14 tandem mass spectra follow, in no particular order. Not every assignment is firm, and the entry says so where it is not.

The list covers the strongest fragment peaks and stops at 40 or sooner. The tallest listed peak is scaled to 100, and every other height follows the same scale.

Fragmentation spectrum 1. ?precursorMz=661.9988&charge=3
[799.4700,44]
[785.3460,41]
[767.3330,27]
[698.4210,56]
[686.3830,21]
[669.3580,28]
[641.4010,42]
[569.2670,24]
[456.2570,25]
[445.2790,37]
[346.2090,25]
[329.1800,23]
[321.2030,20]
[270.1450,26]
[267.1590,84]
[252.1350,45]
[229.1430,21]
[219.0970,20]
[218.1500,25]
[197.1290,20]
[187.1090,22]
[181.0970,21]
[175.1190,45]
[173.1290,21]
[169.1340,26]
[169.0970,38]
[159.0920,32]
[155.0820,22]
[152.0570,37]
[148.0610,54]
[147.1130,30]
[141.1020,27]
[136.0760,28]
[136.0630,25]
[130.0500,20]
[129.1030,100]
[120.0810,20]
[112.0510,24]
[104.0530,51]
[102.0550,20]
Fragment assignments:
| m/z | ion |
|---|---|
| 147.1130 | y1 |
| 218.1500 | y2 |
| 346.2090 | y3 |
| 445.2790 | y4 |
| 641.4010 | y6 |
| 321.2030 | y6^2 |
| 698.4210 | y7 |
| 799.4700 | y8 |
| 785.3460 | b7 |
| 129.1030 | y1-18 |
| 329.1800 | y3-17 |
| 767.3330 | b7-18 |
| 252.1350 | int. PAT-18 |
| 270.1450 | int. PAT |
| 104.0530 | imm M |
Sequence: KTSTS(ph)SLPATMTGPVVQAK (confidence 30%); or KTS(ph)TSSLPATMTGPVVQAK (confidence 25%); or KTST(ph)SSLPATMTGPVVQAK (confidence 15%); or KT(ph)STSSLPATMTGPVVQAK (confidence 15%)
The doubt is over which residue is modified.

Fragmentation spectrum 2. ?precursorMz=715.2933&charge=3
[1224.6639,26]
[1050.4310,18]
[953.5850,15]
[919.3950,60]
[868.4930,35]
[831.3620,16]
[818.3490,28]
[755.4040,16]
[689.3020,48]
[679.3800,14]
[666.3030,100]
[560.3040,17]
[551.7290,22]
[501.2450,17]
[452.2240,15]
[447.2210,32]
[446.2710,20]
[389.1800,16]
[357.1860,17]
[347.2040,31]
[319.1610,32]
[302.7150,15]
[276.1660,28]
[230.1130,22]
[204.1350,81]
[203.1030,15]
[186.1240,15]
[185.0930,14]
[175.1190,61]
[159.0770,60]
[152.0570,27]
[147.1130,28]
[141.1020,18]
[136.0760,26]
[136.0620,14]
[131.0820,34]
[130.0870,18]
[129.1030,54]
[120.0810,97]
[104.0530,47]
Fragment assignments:
| m/z | ion |
|---|---|
| 175.1190 | y1 |
| 276.1660 | y2 |
| 347.2040 | y3 |
| 446.2710 | y4 |
| 689.3020 | y5 |
| 818.3490 | y6 |
| 919.3950 | y7 |
| 1050.4310 | y8 |
| 159.0770 | b2 |
| 230.1130 | b3 |
| 131.0820 | a2 |
| 104.0530 | imm M |
| 120.0810 | imm F |
| 136.0760 | imm Y |
Sequence: SAASQEDNSGFMTEY(ph)VATR (confidence 99%)

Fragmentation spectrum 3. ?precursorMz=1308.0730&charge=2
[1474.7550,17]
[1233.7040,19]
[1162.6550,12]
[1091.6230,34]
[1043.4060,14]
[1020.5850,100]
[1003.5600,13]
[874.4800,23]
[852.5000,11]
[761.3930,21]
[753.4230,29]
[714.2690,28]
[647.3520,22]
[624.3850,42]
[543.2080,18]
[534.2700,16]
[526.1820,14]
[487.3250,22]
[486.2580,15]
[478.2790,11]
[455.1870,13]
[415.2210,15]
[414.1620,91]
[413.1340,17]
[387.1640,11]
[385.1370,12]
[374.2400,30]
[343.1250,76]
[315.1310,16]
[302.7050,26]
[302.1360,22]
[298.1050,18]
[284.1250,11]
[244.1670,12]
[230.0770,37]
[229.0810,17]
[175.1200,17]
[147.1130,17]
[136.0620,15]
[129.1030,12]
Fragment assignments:
| m/z | ion |
|---|---|
| 147.1130 | y1 |
| 374.2400 | y3 |
| 487.3250 | y4 |
| 624.3850 | y5 |
| 753.4230 | y6 |
| 852.5000 | y7 |
| 1020.5850 | y9 |
| 1091.6230 | y10 |
| 1162.6550 | y11 |
| 1233.7040 | y12 |
| 229.0810 | b2 |
| 343.1250 | b3 |
| 414.1620 | b4 |
| 543.2080 | b5 |
| 714.2690 | b7 |
| 1043.4060 | b11 |
| 129.1030 | y1-18 |
| 1003.5600 | y9-17 |
| 1474.7550 | y15-98 |
| 526.1820 | b5-17 |
| 315.1310 | a3 |
| 230.0770 | int. DN |
| 478.2790 | int. HLNI |
| 534.2700 | int. PAVEH |
| 647.3520 | int. PAVEHL |
Sequence: (ac)-ADNAENGSGNAGS(ph)DAAAPAVEHLNIK (confidence 98%)

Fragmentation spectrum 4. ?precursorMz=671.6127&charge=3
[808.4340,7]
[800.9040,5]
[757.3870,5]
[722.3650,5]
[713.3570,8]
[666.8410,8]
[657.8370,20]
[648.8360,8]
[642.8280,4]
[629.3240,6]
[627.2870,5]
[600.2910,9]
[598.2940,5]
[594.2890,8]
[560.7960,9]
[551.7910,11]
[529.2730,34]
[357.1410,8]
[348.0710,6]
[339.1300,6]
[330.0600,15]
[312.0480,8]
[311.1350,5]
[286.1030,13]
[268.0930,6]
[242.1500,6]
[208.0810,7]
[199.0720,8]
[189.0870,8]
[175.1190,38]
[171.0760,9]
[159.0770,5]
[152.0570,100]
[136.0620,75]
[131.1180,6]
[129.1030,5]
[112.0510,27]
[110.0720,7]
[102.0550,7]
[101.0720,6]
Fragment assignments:
| m/z | ion |
|---|---|
| 175.1190 | y1 |
| 529.2730 | y5 |
| 598.2940 | y6-98 |
| 808.4340 | y8-98 |
| 666.8410 | y13-98^2 |
| 199.0720 | b2-98 |
| 286.1030 | b3-98 |
| 357.1410 | b4-98 |
| 102.0550 | a1 |
| 101.0720 | imm Q |
| 110.0720 | imm H |
Sequence: ES(ph)SAQGHSSRPIS(ph)PAADR (confidence 45%); or ESS(ph)AQGHSSRPIS(ph)PAADR (confidence 40%)
The doubt is over which residue is modified.

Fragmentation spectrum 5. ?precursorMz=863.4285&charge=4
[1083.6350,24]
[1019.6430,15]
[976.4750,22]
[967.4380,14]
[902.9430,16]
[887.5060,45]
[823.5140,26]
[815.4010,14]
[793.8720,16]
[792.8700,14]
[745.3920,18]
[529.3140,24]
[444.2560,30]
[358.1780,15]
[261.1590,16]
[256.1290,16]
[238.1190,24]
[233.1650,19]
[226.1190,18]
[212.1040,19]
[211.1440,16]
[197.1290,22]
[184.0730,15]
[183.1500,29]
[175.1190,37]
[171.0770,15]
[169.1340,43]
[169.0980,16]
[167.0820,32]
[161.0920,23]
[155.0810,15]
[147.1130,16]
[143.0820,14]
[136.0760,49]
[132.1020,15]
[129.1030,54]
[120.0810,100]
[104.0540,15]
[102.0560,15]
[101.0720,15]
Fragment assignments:
| m/z | ion |
|---|---|
| 147.1130 | y1 |
| 261.1590 | y2 |
| 887.5060 | y8 |
| 444.2560 | y8^2 |
| 1083.6350 | y10 |
| 129.1030 | y1-18 |
| 211.1440 | b2-17 |
| 238.1190 | int. PSA-18 |
| 256.1290 | int. PSA |
| 358.1780 | int. PIM(ox) |
| 102.0560 | imm E |
| 104.0540 | imm M |
| 136.0760 | imm Y |
Sequence: VKES(ph)TSSPSAYPGSSPLAATNPSAPVPIM(ox)LVGNK (confidence 20%); or VKESTSS(ph)PSAYPGSSPLAATNPSAPVPIM(ox)LVGNK (confidence 15%); or VKESTSSPSAY(ph)PGSSPLAATNPSAPVPIM(ox)LVGNK (confidence 5%); or VKESTS(ph)SPSAYPGSSPLAATNPSAPVPIM(ox)LVGNK (confidence 5%)
The doubt is over which residue is modified.

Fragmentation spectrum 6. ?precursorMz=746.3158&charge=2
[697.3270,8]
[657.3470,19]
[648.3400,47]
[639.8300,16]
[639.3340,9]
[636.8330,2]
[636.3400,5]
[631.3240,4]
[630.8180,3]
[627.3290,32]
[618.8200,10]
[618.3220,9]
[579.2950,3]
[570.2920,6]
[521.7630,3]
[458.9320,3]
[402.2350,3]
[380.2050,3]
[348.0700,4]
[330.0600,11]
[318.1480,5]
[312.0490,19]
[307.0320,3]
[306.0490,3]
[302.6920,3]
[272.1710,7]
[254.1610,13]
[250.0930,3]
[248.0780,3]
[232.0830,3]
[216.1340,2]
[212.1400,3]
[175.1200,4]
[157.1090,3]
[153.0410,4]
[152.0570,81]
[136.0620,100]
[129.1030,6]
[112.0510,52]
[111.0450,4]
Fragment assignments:
| m/z | ion |
|---|---|
| 175.1200 | y1 |
| 272.1710 | y2 |
| 254.1610 | b2 |
| 157.1090 | y1-18 |
| 631.3240 | y5-17 |
| 380.2050 | b4-98 |
| 697.3270 | p-98^2 |
Sequence: RPGS(ph)AAS(ph)GYGRPR (confidence 80%); or RPGSAAS(ph)GY(ph)GRPR (confidence 5%); or RPGS(ph)AASGY(ph)GRPR (confidence 5%)
The doubt is over which residue is modified.

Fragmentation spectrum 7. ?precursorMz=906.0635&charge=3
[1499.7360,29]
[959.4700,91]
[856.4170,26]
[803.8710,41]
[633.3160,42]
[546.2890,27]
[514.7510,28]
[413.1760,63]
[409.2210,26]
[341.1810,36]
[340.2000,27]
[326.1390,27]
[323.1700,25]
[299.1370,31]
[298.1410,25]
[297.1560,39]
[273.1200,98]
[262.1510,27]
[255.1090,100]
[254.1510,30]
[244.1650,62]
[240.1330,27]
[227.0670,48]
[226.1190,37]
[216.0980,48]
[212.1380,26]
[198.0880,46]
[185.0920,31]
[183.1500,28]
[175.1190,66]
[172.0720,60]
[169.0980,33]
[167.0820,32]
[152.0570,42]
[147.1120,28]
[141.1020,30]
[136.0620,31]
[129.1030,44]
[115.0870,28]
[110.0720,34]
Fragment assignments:
| m/z | ion |
|---|---|
| 175.1190 | y1 |
| 262.1510 | y2 |
| 409.2210 | y3 |
| 633.3160 | y5 |
| 959.4700 | y8 |
| 172.0720 | b2 |
| 273.1200 | b3 |
| 514.7510 | y9-98^2 |
| 255.1090 | b3-18 |
| 299.1370 | int. PSN |
| 413.1760 | int. PSNN |
| 110.0720 | imm H |
Sequence: GNTLAS(ph)IASVPSNNPSS(ph)PTQSHFSR (confidence 30%); or GNTLASIAS(ph)VPSNNPSS(ph)PTQSHFSR (confidence 20%); or GNTLASIASVPSNNPS(ph)S(ph)PTQSHFSR (confidence 20%); or GNTLASIASVPS(ph)NNPSS(ph)PTQSHFSR (confidence 10%)
The doubt is over which residue is modified.

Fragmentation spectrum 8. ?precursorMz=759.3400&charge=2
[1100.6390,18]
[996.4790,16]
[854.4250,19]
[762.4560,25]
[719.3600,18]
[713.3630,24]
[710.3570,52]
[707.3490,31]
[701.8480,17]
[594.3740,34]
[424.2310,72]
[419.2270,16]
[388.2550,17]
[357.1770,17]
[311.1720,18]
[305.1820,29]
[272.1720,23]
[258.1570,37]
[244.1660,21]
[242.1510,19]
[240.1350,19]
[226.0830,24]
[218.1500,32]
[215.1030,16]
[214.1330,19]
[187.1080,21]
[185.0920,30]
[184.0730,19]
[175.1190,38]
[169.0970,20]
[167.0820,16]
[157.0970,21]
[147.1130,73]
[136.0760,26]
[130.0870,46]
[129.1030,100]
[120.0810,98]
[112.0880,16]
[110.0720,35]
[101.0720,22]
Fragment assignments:
| m/z | ion |
|---|---|
| 147.1130 | y1 |
| 218.1500 | y2 |
| 305.1820 | y3 |
| 419.2270 | y4 |
| 713.3630 | y6 |
| 996.4790 | y9 |
| 258.1570 | b2 |
| 129.1030 | y1-18 |
| 130.0870 | y1-17 |
| 424.2310 | b4-98 |
| 707.3490 | b7-98 |
| 854.4250 | b8-98 |
| 710.3570 | p-98^2 |
| 169.0970 | int. PA |
| 112.0880 | imm R-17 |
| 120.0810 | imm F |
Sequence: RTPS(ph)PADFFNSAK (confidence 98%)

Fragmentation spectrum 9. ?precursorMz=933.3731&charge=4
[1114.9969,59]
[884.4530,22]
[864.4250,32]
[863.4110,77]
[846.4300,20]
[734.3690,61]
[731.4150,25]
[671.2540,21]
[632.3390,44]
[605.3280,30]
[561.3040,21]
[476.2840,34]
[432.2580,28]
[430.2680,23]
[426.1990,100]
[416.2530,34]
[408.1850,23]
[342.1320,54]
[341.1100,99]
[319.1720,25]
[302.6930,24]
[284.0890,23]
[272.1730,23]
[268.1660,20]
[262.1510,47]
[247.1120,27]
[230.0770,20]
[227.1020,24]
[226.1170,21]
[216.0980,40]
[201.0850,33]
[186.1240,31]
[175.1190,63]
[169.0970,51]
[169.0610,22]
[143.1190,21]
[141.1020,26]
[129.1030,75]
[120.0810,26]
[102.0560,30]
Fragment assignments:
| m/z | ion |
|---|---|
| 175.1190 | y1 |
| 262.1510 | y2 |
| 476.2840 | y4 |
| 605.3280 | y5 |
| 734.3690 | y6 |
| 863.4110 | y7 |
| 201.0850 | b2 |
| 102.0560 | a1 |
| 342.1320 | int. PED |
Sequence: EAAEGSGS(ph)PEDVDNDNENENNGDITDVEEETLSR (confidence 40%); or EAAEGS(ph)GSPEDVDNDNENENNGDITDVEEETLSR (confidence 10%); or EAAEGSGSPEDVDNDNENENNGDIT(ph)DVEEETLSR (confidence 10%)
The doubt is over which residue is modified.

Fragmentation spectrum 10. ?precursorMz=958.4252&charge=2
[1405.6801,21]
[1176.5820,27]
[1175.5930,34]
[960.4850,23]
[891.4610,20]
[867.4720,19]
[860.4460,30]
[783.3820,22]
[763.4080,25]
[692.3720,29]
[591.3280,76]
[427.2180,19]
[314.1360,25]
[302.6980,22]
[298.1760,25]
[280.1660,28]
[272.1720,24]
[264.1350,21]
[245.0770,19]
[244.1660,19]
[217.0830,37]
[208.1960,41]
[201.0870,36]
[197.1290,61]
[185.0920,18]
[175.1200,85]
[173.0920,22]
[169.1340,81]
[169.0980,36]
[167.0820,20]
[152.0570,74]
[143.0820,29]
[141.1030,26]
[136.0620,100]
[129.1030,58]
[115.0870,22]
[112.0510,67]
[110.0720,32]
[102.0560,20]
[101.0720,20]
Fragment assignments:
| m/z | ion |
|---|---|
| 175.1200 | y1 |
| 591.3280 | y5 |
| 692.3720 | y6 |
| 763.4080 | y7 |
| 217.0830 | b2 |
| 314.1360 | b3 |
| 960.4850 | y10-98 |
| 1175.5930 | y12-98 |
| 1405.6801 | y14-98 |
| 280.1660 | int. PVT-18 |
| 298.1760 | int. PVT |
| 427.2180 | int. EPVT |
| 101.0720 | imm Q |
| 102.0560 | imm E |
Sequence: SEPVTESQS(ph)GAATPTFAR (confidence 80%); or SEPVTES(ph)QSGAATPTFAR (confidence 15%)
The doubt is over which residue is modified.

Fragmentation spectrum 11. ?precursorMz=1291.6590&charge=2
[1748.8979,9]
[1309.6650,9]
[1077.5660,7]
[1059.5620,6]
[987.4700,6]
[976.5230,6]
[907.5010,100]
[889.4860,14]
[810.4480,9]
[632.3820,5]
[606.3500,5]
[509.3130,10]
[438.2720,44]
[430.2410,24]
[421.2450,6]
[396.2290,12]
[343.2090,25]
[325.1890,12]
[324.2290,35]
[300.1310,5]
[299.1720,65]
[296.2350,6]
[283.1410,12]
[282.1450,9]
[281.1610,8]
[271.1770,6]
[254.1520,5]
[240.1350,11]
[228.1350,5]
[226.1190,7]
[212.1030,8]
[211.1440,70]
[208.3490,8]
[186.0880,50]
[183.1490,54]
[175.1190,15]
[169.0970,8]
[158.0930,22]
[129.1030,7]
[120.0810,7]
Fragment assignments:
| m/z | ion |
|---|---|
| 175.1190 | y1 |
| 343.2090 | y3 |
| 430.2410 | y4 |
| 810.4480 | y8 |
| 907.5010 | y9 |
| 186.0880 | b2 |
| 299.1720 | b3 |
| 396.2290 | b4 |
| 509.3130 | b5 |
| 889.4860 | y9-18 |
| 976.5230 | y10-98 |
| 1077.5660 | y11-98 |
| 1309.6650 | y13-98 |
| 1748.8979 | y18-98 |
| 281.1610 | b3-18 |
| 282.1450 | b3-17 |
| 158.0930 | a2 |
| 271.1770 | a3 |
| 169.0970 | int. PA |
| 183.1490 | int. IP-28 |
| 211.1440 | int. IP |
| 212.1030 | int. NP |
| 228.1350 | int. IN |
| 283.1410 | int. NPA |
| 324.2290 | int. IPI |
| 325.1890 | int. INP |
| 438.2720 | int. PIIN |
Sequence: NAIPIINPATGITMTS(ph)PPPSVSPAR (confidence 95%)

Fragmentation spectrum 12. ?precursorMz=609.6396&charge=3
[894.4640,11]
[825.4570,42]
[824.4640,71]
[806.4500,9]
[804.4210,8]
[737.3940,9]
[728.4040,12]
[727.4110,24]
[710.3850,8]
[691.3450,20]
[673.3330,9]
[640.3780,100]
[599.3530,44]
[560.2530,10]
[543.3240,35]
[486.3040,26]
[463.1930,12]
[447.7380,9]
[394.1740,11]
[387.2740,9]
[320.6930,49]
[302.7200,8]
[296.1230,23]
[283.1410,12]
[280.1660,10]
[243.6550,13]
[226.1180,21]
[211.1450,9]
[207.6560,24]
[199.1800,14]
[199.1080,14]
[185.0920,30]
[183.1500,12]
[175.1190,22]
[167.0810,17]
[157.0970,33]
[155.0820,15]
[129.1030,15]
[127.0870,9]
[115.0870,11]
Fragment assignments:
| m/z | ion |
|---|---|
| 175.1190 | y1 |
| 486.3040 | y4 |
| 243.6550 | y4^2 |
| 543.3240 | y5 |
| 640.3780 | y6 |
| 320.6930 | y6^2 |
| 727.4110 | y7 |
| 824.4640 | y8 |
| 710.3850 | y7-17 |
| 806.4500 | y8-18 |
| 394.1740 | b4-18 |
| 691.3450 | b7-98 |
| 804.4210 | b8-98 |
| 127.0870 | int. GP-28 |
| 155.0820 | int. GP |
| 157.0970 | int. PS-28 |
| 167.0810 | int. PS-18 |
| 183.1500 | int. PL-28 |
| 185.0920 | int. PS |
| 199.1080 | int. TP |
| 211.1450 | int. PL |
| 226.1180 | int. PQ |
| 283.1410 | int. GPQ |
Sequence: EGPQS(ph)PLLTPSPGPLTR (confidence 60%); or EGPQSPLLT(ph)PSPGPLTR (confidence 40%)
The doubt is over which residue is modified.

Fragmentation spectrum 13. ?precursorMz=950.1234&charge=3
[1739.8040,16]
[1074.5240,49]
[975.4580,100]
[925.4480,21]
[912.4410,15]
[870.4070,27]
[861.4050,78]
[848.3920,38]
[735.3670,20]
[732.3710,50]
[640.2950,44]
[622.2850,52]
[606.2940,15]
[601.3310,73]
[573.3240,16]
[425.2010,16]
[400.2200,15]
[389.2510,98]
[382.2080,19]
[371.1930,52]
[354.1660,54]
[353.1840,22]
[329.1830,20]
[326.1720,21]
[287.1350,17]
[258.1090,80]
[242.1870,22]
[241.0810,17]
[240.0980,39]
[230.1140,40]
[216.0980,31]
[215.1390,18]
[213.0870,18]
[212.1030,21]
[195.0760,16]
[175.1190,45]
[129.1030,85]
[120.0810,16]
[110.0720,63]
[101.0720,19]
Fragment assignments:
| m/z | ion |
|---|---|
| 175.1190 | y1 |
| 389.2510 | y3 |
| 601.3310 | y5 |
| 732.3710 | y6 |
| 975.4580 | y8 |
| 1074.5240 | y9 |
| 606.2940 | y10^2 |
| 258.1090 | b2 |
| 371.1930 | b3 |
| 1739.8040 | y16-98 |
| 870.4070 | y16-98^2 |
| 240.0980 | b2-18 |
| 241.0810 | b2-17 |
| 353.1840 | b3-18 |
| 354.1660 | b3-17 |
| 425.2010 | b4-17 |
| 640.2950 | b6-17 |
| 101.0720 | a1 |
| 230.1140 | a2 |
| 213.0870 | int. PD |
| 215.1390 | int. TL |
| 216.0980 | int. NT |
| 242.1870 | int. LK |
| 287.1350 | int. ANT |
| 326.1720 | int. PDL |
| 329.1830 | int. NTL |
| 400.2200 | int. LANT |
| 110.0720 | imm H |
Sequence: QELANTLLKPS(ph)TSSSHVNEMPDLTR (confidence 20%); or QELANTLLKPSTSS(ph)SHVNEMPDLTR (confidence 20%); or QELANTLLKPSTS(ph)SSHVNEMPDLTR (confidence 20%); or QELANTLLKPSTSSS(ph)HVNEMPDLTR (confidence 15%)
The doubt is over which residue is modified.

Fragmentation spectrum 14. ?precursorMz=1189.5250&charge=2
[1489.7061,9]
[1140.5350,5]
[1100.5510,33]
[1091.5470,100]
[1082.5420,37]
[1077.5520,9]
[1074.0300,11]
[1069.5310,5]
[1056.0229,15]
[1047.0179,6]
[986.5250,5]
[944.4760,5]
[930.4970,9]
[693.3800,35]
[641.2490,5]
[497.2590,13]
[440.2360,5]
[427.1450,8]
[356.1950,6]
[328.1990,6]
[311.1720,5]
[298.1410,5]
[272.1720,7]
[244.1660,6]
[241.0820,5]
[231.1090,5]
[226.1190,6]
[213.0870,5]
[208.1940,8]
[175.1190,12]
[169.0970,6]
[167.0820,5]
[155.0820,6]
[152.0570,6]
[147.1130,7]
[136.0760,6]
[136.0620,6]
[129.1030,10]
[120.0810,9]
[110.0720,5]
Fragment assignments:
| m/z | ion |
|---|---|
| 440.2360 | y4 |
| 497.2590 | y5 |
| 693.3800 | y7 |
| 930.4970 | y10-98 |
| 298.1410 | b3-18 |
| 1140.5350 | p-98^2 |
| 311.1720 | int. PVGG |
| 110.0720 | imm H |
| 120.0810 | imm F |
| 136.0760 | imm Y |
Sequence: ESVS(ph)FYNTVSRPAS(ph)PVGGHRA (confidence 20%); or ES(ph)VSFYNTVSRPAS(ph)PVGGHRA (confidence 10%); or ESVSFYNTVS(ph)RPAS(ph)PVGGHRA (confidence 10%); or ESVSFY(ph)NTVSRPAS(ph)PVGGHRA (confidence 5%)
The doubt is over which residue is modified.

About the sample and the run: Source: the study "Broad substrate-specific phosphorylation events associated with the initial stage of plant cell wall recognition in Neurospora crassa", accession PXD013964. The sample material stems from Neurospora crassa. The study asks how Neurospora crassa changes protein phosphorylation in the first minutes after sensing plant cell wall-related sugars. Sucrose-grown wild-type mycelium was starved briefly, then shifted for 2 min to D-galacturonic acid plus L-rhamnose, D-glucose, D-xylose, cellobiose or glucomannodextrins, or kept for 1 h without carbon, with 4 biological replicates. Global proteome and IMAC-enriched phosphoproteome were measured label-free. Proteins were proteolysed with trypsin. The instrument used was Q Exactive.